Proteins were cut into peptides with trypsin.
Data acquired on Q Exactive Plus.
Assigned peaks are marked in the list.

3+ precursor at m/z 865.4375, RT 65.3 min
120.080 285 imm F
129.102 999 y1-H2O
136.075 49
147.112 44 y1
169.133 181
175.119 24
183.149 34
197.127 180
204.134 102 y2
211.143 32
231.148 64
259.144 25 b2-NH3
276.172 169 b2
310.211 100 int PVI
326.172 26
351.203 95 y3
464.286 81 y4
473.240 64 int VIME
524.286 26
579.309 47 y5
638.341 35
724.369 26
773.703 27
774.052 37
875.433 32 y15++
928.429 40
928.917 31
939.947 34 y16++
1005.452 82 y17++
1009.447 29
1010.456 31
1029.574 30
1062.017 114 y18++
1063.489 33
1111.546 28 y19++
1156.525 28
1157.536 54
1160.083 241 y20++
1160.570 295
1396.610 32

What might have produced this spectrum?
FKPVIMEAWDEDRDALVDLFGK [99%]

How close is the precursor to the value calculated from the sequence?
Calculation gives m/z 865.4368, hence an error of +0.8 ppm.

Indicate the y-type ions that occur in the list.
y1, y2, y3, y4, y5, y15, y16, y17, y18, y19 and y20.

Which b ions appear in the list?
b2.

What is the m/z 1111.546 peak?
m/z 1111.546 is y19++: the last 19 residues (VIMEAWDEDRDALVDLFGK), charge 2+.